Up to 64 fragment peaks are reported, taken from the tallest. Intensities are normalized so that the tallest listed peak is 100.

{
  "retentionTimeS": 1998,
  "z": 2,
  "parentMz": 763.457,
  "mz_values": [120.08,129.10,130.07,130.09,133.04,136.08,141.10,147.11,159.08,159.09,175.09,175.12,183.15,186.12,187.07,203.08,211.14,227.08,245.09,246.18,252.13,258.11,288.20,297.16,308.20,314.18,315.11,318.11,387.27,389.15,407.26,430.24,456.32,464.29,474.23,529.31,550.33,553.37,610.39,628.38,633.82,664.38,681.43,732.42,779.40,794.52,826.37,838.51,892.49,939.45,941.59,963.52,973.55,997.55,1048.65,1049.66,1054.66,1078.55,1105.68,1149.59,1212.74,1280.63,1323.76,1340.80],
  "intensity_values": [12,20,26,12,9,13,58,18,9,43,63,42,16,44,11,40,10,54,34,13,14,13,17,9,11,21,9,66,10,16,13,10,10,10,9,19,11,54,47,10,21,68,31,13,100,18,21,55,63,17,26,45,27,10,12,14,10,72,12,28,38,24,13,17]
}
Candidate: [Carbamidomethyl]-KQGTIFLAGPPLVK (75%) or K[Carbamidomethyl]QGTIFLAGPPLVK (15%)
From protein: Methylcrotonoyl-CoA carboxylase beta chain, mitochondrial (MCCC2, Q9HCC0)
Neutral mass: 1524.899 Da
Marked peaks (top candidate): 553.37 is y5; 610.39 is y6; 186.12 is b1; 1212.74 is y12; 681.43 is y7; 973.55 is b9; 941.59 is y9; 314.18 is b2; 129.10 is y1-H2O; 147.11 is y1; 794.52 is y8; 1340.80 is y13; 252.13 is int GPP; 1323.76 is y13-NH3; 407.26 is int PPLV; 246.18 is y2; 130.09 is y1-NH3; 120.08 is immonium F; 308.20 is int PPL; 456.32 is y4; 1054.66 is y10; 297.16 is b2-NH3

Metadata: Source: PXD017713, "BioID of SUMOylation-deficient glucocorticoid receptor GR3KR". The material is from Homo sapiens. Experimental condition: strain: Flp-In 293 T-REx; material: cells; genotype: BirA*-GR3KR SUMOylation-deficient glucocorticoid receptor (K277,293,703R), tetracycline-inducible; treatment: vehicle (ethanol); time: 6 h; extract: Strep-Tactin biotin pull-down. The protease here was trypsin. Data were collected with HCD fragmentation on LTQ Orbitrap Elite.